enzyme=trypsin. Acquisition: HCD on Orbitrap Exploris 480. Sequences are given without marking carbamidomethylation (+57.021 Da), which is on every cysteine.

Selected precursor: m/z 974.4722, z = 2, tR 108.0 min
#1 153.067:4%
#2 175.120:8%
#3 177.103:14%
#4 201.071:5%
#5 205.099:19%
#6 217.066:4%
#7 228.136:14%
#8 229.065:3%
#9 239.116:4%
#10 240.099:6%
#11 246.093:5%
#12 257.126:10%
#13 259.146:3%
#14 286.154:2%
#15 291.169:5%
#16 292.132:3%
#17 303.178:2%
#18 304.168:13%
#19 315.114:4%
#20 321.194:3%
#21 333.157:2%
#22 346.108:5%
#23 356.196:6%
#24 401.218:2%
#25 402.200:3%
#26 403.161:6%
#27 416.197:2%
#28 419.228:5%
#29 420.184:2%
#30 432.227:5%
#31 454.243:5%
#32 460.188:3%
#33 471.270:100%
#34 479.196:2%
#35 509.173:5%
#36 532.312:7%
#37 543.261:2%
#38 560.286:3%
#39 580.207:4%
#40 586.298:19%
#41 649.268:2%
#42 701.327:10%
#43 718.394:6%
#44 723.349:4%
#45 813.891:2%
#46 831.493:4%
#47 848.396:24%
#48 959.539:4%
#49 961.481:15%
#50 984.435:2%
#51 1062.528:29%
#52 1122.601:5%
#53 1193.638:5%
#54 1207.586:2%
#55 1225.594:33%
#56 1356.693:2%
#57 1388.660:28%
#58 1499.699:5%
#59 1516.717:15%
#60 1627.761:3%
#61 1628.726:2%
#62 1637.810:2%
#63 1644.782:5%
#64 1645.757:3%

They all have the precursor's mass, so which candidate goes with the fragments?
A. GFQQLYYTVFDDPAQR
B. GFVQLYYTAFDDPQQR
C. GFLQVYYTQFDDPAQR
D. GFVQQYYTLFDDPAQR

D - GFVQQYYTLFDDPAQR. The b and y ion matches total 9 for A, 8 for B, 8 for C and 18 for D.

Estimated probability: 0.99
Ions assigned:
175.120 → y1
303.178 → y2
471.270 → y4
586.298 → y5
701.327 → y6
848.396 → y7
961.481 → y8
1062.528 → y9
1225.594 → y10
1388.660 → y11
1516.717 → y12
1644.782 → y13
205.099 → b2
304.168 → b3
432.227 → b4
560.286 → b5
723.349 → b6
1645.757 → b14
454.243 → y4-NH3
1207.586 → y10-H2O
1499.699 → y12-NH3
813.891 → y13-H2O^2
286.154 → b3-H2O
543.261 → b5-NH3
1627.761 → b14-H2O
1628.726 → b14-NH3
177.103 → a2
228.136 → internal-VQ
257.126 → internal-QQ
292.132 → internal-QY
356.196 → internal-VQQ